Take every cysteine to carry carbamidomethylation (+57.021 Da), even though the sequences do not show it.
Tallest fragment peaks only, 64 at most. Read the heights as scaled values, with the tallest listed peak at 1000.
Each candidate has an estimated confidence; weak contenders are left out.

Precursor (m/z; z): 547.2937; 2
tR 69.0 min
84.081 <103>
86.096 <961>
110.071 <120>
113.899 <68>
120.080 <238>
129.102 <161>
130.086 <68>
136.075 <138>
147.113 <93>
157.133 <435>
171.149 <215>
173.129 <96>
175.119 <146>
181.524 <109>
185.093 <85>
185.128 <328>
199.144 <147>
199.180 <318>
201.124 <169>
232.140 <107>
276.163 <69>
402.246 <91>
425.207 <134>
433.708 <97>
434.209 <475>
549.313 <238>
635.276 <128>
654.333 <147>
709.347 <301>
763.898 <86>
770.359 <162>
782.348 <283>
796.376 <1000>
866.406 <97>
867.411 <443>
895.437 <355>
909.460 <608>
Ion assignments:
175.119 y1
232.140 y2
402.246 y4
549.313 y5
709.347 y6
796.376 y7
909.460 y8
185.128 b2
157.133 a2
173.129 int(LS-CO)
201.124 int(LS)
86.096 L/I immonium
120.080 F immonium
Rank 1: ALLSCFAVGR
Est. probability: 0.99
Elemental formula: C48H80N14O13S
Calculated mass: 1092.5750 Da
Precursor error: -2.0 ppm
Matched intensity: 53%
Backbone bonds with an ion: 7 of 9
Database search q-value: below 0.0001

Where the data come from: Species sampled: Toxoplasma gondii ME49. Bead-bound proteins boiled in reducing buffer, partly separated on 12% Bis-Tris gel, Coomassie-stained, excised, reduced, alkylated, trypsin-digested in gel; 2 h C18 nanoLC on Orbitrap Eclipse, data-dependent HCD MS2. Sample details: strain: ME49; extract: in-gel tryptic digest. Digest: trypsin. Acquisition instrument: Orbitrap Eclipse.